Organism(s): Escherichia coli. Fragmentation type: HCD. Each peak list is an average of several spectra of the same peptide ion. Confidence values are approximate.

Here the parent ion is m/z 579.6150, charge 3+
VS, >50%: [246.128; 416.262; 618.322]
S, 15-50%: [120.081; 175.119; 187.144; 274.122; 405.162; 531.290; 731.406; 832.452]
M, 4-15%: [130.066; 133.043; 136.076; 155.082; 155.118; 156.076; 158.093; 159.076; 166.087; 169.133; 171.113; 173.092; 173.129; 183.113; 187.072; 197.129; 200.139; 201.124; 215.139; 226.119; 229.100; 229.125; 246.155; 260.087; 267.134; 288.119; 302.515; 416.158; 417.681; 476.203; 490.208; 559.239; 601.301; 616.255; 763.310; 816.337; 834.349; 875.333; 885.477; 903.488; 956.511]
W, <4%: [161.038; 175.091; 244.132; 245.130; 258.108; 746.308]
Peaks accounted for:
ion	m/z
y1 +R	175.119
y2 +A	246.155
y4 +GL	416.262
y5 +D	531.290
y6 +S	618.322
y7 +I	731.406
y8 +T	832.452
y9 +A	903.488
b2 +C[Carbamidomethyl]L	274.122
b3 +M	405.162
b4 +A	476.203
b7 +TGE	763.310
b8 +A	834.349
y1-NH3	158.093
y6-NH3	601.301
y9-H2O	885.477
y10-H2O	956.511
b5-H2O	559.239
b6-H2O	616.255
b8-H2O	816.337
a1	133.043
a2	246.128
internal AT-H2O	155.082
internal TG	159.076
internal GL	171.113
internal AT	173.092
internal IS-CO	173.129
internal IS-H2O	183.113
internal GE	187.072
internal TI-CO	187.144
internal TI-H2O	197.129
internal IS	201.124
internal TI	215.139
internal AAT-H2O	226.119
internal AAT	244.132
internal LM	245.130
internal GEA	258.108
internal SDG	260.087
internal TGE	288.119
Possible sequences:
1) C[Carbamidomethyl]LMATGEAATISDGLAR - firm, 99%
PTMs: carbamidomethylation on C1 | Molecular formula: C70H121N21O26S2 | Bonds covered: 12 of 16 | Residues the ladder does not order: C1-L2, T5-E7, G14-L15